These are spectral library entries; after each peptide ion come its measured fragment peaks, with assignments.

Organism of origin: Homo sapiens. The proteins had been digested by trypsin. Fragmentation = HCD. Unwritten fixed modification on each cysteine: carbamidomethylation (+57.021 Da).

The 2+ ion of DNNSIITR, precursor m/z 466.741
129.102, 3.9%
143.045, 3.8%
158.092, 5.5% y(1)-NH3
167.045, 5.0%
170.056, 3.0%
173.128, 2.9%
175.119, 38.6% y(1)
184.071, 3.3%
185.055, 18.5%
187.144, 3.7% internal IT-CO
195.040, 15.8%
198.087, 4.1%
202.081, 8.3% a(2)
212.066, 20.3% b(2)-H2O
213.050, 14.5% b(2)-NH3
215.138, 4.7% internal IT
229.093, 3.5% internal NN
230.077, 28.6% b(2)
252.134, 5.9%
259.139, 11.4% y(2)-NH3
269.160, 3.6%
276.166, 42.5% y(2)
289.161, 3.7%
309.082, 8.9%
315.164, 4.6% internal NSI
320.691, 2.7%
326.109, 3.2% b(3)-H2O
327.092, 11.1% b(3)-NH3
344.119, 4.0% b(3)
351.094, 3.5%
368.119, 2.9%
369.103, 4.5%
371.238, 4.4% y(3)-H2O
372.222, 5.7% y(3)-NH3
378.102, 3.3%
382.243, 4.2%
389.250, 100.0% y(3)
396.114, 17.1%
397.097, 4.8%
399.233, 2.9%
413.140, 10.5% b(4)-H2O
414.124, 6.9% b(4)-NH3
417.218, 10.7%
431.151, 4.3% b(4)
449.719, 3.4%
464.176, 13.2%
481.202, 3.1%
482.187, 21.2%
483.290, 5.9%
502.334, 49.9% y(4)
532.249, 7.9%
541.332, 4.2%
571.354, 3.8% y(5)-H2O
572.343, 3.8% y(5)-NH3
589.365, 45.5% y(5)
646.288, 10.5%
685.402, 4.0% y(6)-H2O
686.386, 15.9% y(6)-NH3
703.408, 45.6% y(6)
730.307, 2.7%
747.337, 5.0%
783.402, 3.0%
827.433, 3.0%
828.425, 4.9%
P(correct): 0.99